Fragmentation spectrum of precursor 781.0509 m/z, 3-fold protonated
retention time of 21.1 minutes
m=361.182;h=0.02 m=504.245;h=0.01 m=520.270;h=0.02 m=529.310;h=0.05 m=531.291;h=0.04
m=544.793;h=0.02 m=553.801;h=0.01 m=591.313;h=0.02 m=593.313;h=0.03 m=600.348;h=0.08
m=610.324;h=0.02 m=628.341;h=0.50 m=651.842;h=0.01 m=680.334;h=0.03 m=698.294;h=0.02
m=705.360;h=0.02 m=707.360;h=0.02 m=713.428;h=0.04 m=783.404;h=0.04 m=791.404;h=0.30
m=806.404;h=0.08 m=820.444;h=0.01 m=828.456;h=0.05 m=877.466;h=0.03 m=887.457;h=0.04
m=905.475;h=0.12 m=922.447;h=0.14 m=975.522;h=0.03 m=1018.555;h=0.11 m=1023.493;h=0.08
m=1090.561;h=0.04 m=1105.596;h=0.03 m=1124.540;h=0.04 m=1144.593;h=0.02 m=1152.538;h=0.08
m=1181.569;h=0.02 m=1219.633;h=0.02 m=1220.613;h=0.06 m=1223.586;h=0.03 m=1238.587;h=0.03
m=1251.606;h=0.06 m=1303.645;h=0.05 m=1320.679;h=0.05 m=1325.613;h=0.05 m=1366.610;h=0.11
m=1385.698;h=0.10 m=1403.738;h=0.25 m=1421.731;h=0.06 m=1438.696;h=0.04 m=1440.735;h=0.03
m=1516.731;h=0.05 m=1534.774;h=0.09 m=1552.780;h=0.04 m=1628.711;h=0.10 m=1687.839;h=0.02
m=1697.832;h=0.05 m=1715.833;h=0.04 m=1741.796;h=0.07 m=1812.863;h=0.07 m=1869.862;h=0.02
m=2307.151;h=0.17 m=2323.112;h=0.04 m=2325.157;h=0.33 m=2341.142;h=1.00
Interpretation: REH(cam)INLGC(cam)DVDFDIAGPSIR
Conf.: 70%
Observed mass: 2340.131 Da
Explained peaks: 529.310 -> y5, 600.348 -> y6, 713.428 -> y7, 828.456 -> y8, 975.522 -> y9, 1090.561 -> y10, 593.313 -> b4, 707.360 -> b5, 820.444 -> b6, 877.466 -> b7, 1152.538 -> b9, 1251.606 -> b10, 1366.610 -> b11, 1628.711 -> b13, 1741.796 -> b14, 1812.863 -> b15, 1869.862 -> b16, 922.447 -> y17-H2O^2, 2341.142 -> parent

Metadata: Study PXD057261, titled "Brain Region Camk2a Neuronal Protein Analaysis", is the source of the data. Sampled organism(s): Mus musculus. Experimental condition: extract: BONCAT-labelled protein enrichment (DBCO beads). Proteins were digested with trypsin. Spectra were acquired on timsTOF Pro.